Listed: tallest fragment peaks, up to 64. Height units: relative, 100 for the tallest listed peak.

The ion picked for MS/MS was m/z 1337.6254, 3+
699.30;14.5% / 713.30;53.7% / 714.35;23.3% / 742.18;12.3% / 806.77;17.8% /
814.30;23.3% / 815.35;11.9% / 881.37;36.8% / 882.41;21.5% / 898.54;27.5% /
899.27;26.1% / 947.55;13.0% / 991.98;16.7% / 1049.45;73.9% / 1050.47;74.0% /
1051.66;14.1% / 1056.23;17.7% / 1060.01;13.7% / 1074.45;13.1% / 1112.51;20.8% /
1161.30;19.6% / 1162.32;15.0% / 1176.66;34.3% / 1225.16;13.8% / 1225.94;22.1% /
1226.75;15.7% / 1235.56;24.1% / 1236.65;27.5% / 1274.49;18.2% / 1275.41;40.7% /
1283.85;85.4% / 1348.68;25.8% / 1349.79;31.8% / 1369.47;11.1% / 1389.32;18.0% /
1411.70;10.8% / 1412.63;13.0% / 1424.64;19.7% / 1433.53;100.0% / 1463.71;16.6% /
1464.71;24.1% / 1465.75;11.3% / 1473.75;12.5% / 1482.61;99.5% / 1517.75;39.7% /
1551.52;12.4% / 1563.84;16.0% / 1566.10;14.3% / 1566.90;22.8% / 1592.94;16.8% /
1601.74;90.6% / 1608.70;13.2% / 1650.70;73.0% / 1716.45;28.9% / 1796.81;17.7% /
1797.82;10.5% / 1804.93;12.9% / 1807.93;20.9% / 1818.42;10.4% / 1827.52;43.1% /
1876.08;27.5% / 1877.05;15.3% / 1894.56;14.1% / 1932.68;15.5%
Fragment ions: 1482.61 [b12] | 1050.47 [y22-H2O++] | 1049.45 [y11] | 713.30 [y7] | 881.37 [y9] | 898.54 [b15-H3PO4++] | 1348.68 [y14] | 1464.71 [b12-H2O] | 1235.56 [y13] | 814.30 [b6] | 714.35 [y7 isotope] | 882.41 [y9 isotope] | 1112.51 [b20-H3PO4++] | 1274.49 [b10 or b22++] | 1463.71 [y15] | 1932.68 [b16-H2O] | 699.30 [b5] | 1566.10 [b28++] | 1225.16 [b21++] | 1060.01 [y22++ or b18-H2O++] | 1074.45 [b8] | 947.55 [b15++] | 815.35 [b6 isotope] | 1465.75 [b12-H2O isotope] | 1369.47 [y27++] | 1411.70 [b11]
Best candidate: [+229.1629]-APEGDDFLSLHAES[+79.9663]DGEGALQVDLGEPAPAPPAADSR
Estimated confidence: highly likely, 85%
Molecular formula: C166[13C]4H262N44[15N]O65P
Matched intensity: 40%
Bond coverage: 14 of 36
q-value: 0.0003
Source protein: Splicing factor, arginine/serine-rich 19 (SCAF1, Q9H7N4)
Organism: Homo sapiens
Residues whose order the peaks leave open: A1-D5, F7-L8, S9-L10, E13-D15, G16-Q21, G25-E26, P27-A28, P29-A30, P31-R37

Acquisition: Sample: Homo sapiens. Proteolytic enzyme: trypsin. Measured on Orbitrap Fusion Lumos (CID). The fragment scans are low resolution (about ±0.5 m/z).